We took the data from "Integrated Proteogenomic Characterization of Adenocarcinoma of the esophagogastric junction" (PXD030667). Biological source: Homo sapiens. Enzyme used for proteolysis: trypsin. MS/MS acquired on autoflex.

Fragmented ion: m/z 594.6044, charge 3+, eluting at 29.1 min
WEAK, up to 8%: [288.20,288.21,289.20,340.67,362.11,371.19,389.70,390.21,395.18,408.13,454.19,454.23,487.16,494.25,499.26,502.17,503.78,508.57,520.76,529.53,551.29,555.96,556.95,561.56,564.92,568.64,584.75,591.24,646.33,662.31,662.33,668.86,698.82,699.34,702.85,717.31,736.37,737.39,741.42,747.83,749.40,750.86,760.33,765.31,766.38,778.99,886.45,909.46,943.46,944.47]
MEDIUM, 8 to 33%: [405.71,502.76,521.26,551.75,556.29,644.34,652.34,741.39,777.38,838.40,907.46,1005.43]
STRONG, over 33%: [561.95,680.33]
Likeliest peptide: PRPEAEPPS(ph)PPSGDLR (prob. 0.90)
Elemental formula: C73H117N22O28P; Theoretical neutral mass: 1780.8145 Da; Matched intensity: 67%; Cleavages seen: 6 of 15; Organism: Homo sapiens; Neutral mass: 1780.791 Da; Residues whose order the peaks leave open: P1-A5, P8-S9, P11-D14, L15-R16
Annotated peaks: 680.33 (b6); 561.95 (precursor-H3PO4+++); 502.76 (y10-H3PO4++); 644.34 (y6); 551.75 (y10++); 741.39 (y7); 652.34 (a6); 907.46 (y9-H3PO4); 777.38 (b7); 1005.43 (y9); 405.71 (y8-H3PO4++); 288.20 (y2); 943.46 (b9-H3PO4); 551.29 (b5); 454.23 (y9-H3PO4++); 747.83 (b14++); 340.67 (b6++); 662.33 (b6-H2O); 698.82 (b14-H3PO4++); 362.11 (int. PPS(ph)); 520.76 (b10-H3PO4++)